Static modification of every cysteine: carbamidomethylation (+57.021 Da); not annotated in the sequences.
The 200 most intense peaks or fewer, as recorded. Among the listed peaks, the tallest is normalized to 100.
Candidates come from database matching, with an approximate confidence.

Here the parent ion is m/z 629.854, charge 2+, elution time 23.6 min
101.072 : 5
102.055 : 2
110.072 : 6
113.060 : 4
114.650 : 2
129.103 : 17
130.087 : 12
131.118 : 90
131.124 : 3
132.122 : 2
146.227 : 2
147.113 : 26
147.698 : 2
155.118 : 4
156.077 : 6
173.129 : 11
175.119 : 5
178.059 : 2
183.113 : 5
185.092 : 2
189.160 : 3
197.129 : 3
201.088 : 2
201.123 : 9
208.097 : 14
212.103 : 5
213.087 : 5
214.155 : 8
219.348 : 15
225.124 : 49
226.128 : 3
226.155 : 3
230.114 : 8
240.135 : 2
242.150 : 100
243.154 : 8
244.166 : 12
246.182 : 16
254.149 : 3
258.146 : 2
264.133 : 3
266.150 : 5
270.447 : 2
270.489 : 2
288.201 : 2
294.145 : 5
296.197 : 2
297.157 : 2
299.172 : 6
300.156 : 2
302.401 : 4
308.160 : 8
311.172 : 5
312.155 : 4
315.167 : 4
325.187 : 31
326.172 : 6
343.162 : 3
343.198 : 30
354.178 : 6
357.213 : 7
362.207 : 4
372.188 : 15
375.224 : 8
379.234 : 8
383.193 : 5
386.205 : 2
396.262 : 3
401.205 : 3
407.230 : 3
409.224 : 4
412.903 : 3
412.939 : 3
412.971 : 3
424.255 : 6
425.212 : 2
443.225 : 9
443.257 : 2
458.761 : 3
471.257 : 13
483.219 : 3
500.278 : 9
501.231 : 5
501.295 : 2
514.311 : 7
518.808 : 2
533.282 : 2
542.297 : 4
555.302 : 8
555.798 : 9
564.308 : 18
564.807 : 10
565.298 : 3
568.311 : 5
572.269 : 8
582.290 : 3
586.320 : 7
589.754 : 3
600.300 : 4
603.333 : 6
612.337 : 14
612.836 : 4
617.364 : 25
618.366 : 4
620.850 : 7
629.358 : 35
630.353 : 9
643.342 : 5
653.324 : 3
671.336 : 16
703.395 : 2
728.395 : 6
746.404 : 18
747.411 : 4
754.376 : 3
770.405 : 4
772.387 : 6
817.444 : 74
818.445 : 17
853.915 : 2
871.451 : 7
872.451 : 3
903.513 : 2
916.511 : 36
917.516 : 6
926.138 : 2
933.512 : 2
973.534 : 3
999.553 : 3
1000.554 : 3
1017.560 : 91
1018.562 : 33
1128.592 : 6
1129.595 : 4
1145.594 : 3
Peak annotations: 147.113 is y1, 246.182 is y2, 375.224 is y3, 617.364 is y4, 746.404 is y5, 817.444 is y6, 409.224 is y6²⁺, 916.511 is y7, 458.761 is y7²⁺, 1017.560 is y8, 242.150 is b2, 343.198 is b3, 129.103 is y1-H2O, 130.087 is y1-NH3, 357.213 is y3-H2O, 728.395 is y5-H2O, 999.553 is y8-H2O, 500.278 is y8-H2O²⁺, 1128.592 is y9-NH3, 564.308 is y9-H2O²⁺, 225.124 is b2-NH3, 325.187 is b3-H2O, 326.172 is b3-NH3, 424.255 is b4-H2O, 214.155 is a2, 620.850 is parent-H2O²⁺, 173.129 is internal-TV-CO, 183.113 is internal-TV-H2O, 201.088 is internal-AE, 201.123 is internal-TV, 212.103 is internal-QT-H2O, 230.114 is internal-QT, 300.156 is internal-VAE, 354.178 is internal-EK[GG]-H2O, 372.188 is internal-EK[GG], 401.205 is internal-TVAE, 425.212 is internal-AEK[GG]-H2O, 443.225 is internal-AEK[GG], 471.257 is internal-K[GG]EV, 483.219 is internal-EK[GG]E-H2O, 501.231 is internal-EK[GG]E, 542.297 is internal-VAEK[GG], 572.269 is internal-AEK[GG]E, 600.300 is internal-EK[GG]EV, 101.072 is imm. Q, 102.055 is imm. E, 226.128 is b2-NH3 13C, 243.154 is b2 13C, 564.807 is y9-H2O²⁺ 13C, 618.366 is y4 13C, 747.411 is y5 13C, 818.445 is y6 13C, 917.516 is y7 13C, 1000.554 is y8-H2O 13C, 1018.562 is y8 13C, 1129.595 is y9-NH3 13C
Best candidate: LQTVAEK[GG]EVK
Confidence: 0.99
Mods: a diglycine remnant of ubiquitin on K7
Monoisotopic mass: 1257.6929 Da
Bond coverage: 8 of 9
Observed mass: 1257.693 Da
Order not shown by the fragments: L1-Q2

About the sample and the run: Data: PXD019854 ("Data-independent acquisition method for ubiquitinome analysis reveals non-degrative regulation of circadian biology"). Species of origin: Homo sapiens. The sample: strain: U2OS; material: cells; treatment: MG132 (proteasome inhibitor); dose: 10 µM; time: 4 h; medium: DMEM with 10% fetal bovine serum; extract: diGly (K-ε-GG) antibody enrichment; fraction: pool P1. Digestion protease: trypsin. Peptides were fragmented with HCD and the spectra were recorded on Q Exactive.